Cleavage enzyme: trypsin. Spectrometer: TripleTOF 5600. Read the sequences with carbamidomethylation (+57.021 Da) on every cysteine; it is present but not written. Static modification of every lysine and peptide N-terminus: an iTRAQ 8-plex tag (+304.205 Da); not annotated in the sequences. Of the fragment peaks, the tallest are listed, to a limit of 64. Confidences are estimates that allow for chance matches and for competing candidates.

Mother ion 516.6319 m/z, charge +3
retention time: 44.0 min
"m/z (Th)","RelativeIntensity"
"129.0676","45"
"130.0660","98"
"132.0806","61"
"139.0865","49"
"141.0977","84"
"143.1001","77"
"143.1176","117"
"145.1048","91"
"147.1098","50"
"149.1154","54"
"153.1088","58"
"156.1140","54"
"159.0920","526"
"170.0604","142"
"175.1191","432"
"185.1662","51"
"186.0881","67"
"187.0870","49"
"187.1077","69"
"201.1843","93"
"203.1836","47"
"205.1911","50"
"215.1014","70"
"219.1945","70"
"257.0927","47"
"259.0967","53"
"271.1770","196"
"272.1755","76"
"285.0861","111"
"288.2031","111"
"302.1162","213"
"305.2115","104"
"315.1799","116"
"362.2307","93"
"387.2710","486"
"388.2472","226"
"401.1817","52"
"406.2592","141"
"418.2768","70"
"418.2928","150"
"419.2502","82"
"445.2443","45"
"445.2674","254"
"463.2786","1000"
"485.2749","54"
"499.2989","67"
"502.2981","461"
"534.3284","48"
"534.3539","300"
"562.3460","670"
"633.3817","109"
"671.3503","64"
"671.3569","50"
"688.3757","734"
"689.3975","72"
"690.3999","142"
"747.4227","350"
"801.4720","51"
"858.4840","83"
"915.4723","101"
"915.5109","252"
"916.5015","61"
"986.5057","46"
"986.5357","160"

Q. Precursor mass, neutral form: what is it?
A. The expression (m/z − 1.00728) × 3 evaluates to 1546.874 Da.

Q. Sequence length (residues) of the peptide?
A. The peptide has 12 residues.

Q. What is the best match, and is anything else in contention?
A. TGVAGGLWDVLR, 0.99

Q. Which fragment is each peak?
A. y1 175.1191, y2 288.2031, y3 387.2710, y4 502.2981, y5 688.3757, y6 801.4720, y7 858.4840, y8 915.5109, y9 986.5357, b1 406.2592, b2 463.2786, b3 562.3460, b4 633.3817, b5 690.3999, b6 747.4227, y2-NH3 271.1770, y4-NH3 485.2749, y5-NH3 671.3503, b2-H2O 445.2674, a3 534.3539, int(AGG) 186.0881, int(DV-CO) 187.1077, int(DV) 215.1014, int(WDV) 401.1817, imm W 159.0920, intact tag 305.2115

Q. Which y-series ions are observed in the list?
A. y1, y2, y3, y4, y5, y6, y7, y8 and y9.